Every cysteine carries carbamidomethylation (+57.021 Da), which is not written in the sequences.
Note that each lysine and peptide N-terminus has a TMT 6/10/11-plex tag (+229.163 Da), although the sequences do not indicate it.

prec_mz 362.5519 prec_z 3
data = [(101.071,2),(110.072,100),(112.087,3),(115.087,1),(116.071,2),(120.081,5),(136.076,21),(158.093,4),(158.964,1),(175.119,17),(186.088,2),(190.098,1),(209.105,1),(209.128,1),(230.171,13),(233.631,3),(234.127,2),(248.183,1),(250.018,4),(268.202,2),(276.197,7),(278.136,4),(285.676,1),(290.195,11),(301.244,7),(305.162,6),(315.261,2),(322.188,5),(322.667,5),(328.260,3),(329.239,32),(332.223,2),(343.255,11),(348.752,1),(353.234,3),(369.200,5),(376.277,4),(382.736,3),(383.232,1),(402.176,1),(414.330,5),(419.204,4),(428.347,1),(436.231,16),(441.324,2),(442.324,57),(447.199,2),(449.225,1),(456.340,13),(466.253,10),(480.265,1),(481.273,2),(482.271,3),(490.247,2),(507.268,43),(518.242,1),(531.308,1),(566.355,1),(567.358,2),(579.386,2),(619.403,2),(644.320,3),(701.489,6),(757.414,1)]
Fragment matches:
110.072: Imm-H
442.324: b2
507.268: y4
329.239: b1
175.119: y1
436.231: y3
230.171: tag ion
290.195: b3^2
301.244: a1
305.162: y2-NH3
120.081: Imm-F
322.188: y2
322.667: y5^2
414.330: a2
158.093: y1-NH3
419.204: y3-NH3
112.087: Imm-R-NH3
382.736: b5^2
490.247: y4-NH3
186.088: int AN
579.386: b3
209.105: int HA
757.414: y6
Matches:
#1 VLHANFR: near certain
Monoisotopic mass: 1084.6345 Da | Mass error: -0.5 ppm | Share of listed intensity explained: 71% | Cleavages seen: 6 of 6 | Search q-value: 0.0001 | Protein match: Serpin family A member 4 (Serpina4, A0ABK0LIE8) | Protein positions: 194-200 | Taxon: Rattus norvegicus

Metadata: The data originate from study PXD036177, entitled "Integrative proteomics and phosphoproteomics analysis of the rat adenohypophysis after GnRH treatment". In terms of species, the sample is from Rattus norvegicus. Conditions of this sample: material: adenohypophysis; multiplexed conditions: negative control and GnRH (gonadorelin) treated. Enzymatic digestion was performed using trypsin. Spectra were acquired by HCD fragmentation; the instrument was Q Exactive HF.